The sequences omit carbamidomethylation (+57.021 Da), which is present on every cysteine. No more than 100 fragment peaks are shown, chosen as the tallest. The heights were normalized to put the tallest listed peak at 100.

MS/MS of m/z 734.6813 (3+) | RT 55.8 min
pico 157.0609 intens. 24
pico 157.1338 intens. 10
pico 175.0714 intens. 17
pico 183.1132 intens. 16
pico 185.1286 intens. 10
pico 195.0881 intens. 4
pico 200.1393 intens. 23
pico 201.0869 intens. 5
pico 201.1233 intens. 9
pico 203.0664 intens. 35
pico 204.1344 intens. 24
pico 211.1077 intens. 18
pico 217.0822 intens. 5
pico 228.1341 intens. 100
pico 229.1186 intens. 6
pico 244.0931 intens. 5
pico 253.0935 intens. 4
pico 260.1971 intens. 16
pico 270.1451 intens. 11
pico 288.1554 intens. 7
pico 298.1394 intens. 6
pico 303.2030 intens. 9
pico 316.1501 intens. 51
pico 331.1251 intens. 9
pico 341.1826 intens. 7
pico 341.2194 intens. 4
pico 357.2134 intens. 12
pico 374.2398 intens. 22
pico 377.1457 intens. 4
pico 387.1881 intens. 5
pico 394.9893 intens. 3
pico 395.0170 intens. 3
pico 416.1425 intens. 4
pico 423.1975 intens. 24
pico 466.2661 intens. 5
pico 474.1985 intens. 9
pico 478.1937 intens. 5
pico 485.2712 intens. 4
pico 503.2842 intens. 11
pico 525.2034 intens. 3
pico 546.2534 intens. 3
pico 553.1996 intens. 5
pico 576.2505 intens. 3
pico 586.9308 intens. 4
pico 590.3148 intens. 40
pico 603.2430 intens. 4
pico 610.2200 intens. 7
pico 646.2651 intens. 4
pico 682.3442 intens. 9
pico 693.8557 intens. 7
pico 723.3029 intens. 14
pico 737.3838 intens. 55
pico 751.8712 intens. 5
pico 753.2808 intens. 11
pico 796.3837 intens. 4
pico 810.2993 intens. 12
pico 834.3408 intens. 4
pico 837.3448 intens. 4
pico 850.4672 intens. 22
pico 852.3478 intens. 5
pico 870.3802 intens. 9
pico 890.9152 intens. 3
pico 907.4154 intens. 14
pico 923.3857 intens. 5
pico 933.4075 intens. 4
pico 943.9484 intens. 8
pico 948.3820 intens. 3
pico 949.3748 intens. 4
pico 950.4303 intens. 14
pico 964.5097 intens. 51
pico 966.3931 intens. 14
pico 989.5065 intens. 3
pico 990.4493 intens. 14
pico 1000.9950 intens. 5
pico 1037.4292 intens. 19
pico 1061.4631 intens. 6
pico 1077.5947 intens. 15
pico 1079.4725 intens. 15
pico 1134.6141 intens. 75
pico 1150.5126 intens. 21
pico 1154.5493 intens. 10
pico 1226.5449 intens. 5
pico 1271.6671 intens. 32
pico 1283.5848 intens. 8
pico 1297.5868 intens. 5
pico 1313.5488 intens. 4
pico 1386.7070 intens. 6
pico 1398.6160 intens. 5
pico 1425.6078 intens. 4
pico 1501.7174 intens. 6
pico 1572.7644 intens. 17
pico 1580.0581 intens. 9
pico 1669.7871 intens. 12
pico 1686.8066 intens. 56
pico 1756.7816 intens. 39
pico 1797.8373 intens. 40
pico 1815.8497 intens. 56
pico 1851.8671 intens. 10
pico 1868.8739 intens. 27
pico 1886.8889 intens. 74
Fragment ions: 157.1338 [int. LA-28], 175.0714 [a2], 185.1286 [int. LA], 195.0881 [int. HG], 200.1393 [int. IN-28], 201.0869 [int. AE], 201.1233 [int. DL-28], 203.0664 [b2], 217.0822 [int. SE], 228.1341 [int. IN], 229.1186 [int. DL], 244.0931 [int. EN], 253.0935 [int. DH], 260.1971 [y2], 288.1554 [a3], 298.1394 [b3-18], 316.1501 [b3], 331.1251 [int. SEN], 341.2194 [int. INI], 357.2134 [y3-17], 374.2398 [y3], 387.1881 [b4], 416.1425 [int. NADD], 423.1975 [int. DHGI], 478.1937 [int. FSEN], 485.2712 [y4-18], 503.2842 [y4], 590.3148 [y5], 693.8557 [y12(2+)], 737.3838 [y6], 850.4672 [y7], 943.9484 [y17(2+)], 964.5097 [y8], 1077.5947 [y9], 1134.6141 [y10], 1271.6671 [y11], 1386.7070 [y12], 1501.7174 [y13], 1572.7644 [y14], 1669.7871 [y15-17], 1686.8066 [y15], 1797.8373 [y16-18], 1815.8497 [y16], 1868.8739 [y17-18], 1886.8889 [y17]
Plausible peptides:
  SDLAENADDHGINIFSENLK - 99%
Modifications: none; Elemental formula: C93H144N26O36; Calculated mass: 2201.0237 Da; Explained intensity: 67%; Protein match: RNA-binding transcriptional accessory protein (FUT82_00330, A0A0B7GXM5); Protein positions: 301-320; Precursor neutral mass: 2201.022 Da; Order not fixed by the main ion series: S1-D2, L19-K20

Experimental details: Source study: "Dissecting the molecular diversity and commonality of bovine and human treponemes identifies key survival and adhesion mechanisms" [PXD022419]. Recorded for this sample: organism: Treponema phagedenis; material: cell pellet. The peptides result from digestion with trypsin. Analysis was carried out on Q Exactive.